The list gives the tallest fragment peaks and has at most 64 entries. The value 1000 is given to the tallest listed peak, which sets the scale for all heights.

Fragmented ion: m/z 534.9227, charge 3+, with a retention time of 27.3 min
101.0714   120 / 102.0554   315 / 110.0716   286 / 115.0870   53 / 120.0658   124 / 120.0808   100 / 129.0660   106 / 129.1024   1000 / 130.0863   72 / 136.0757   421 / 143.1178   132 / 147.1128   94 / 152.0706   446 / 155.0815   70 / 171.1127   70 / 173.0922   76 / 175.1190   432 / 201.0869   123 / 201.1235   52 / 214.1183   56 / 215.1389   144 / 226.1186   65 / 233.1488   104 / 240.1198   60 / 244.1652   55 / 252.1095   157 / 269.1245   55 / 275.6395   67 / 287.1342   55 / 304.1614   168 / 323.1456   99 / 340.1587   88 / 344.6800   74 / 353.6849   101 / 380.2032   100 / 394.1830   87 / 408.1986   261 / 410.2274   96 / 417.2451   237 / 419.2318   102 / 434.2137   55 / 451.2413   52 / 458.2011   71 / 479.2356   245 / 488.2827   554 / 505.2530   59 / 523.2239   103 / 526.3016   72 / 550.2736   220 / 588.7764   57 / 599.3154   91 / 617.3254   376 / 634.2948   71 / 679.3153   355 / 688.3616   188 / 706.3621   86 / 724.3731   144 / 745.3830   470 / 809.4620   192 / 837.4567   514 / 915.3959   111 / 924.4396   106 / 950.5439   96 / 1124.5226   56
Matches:
  EAACQQQVQIEEAR	low
Neutral mass: 1601.746 Da
Fragment annotation: y6 (745.3830), y1 (175.1190), y5 (617.3254), a1 (102.0554), b2 (201.0869), Q immonium (101.0714), y5-18 (599.3154), a2 (173.0922)

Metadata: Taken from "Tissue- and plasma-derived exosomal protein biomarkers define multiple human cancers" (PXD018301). The study covers Homo sapiens and Mus musculus. Sample details: strain: 4T1 (breast cancer cell line); material: exosomes from cell culture supernatant; extract: sequential ultracentrifugation, tryptic digest. Protein cleavage by trypsin. The fragmentation method was HCD.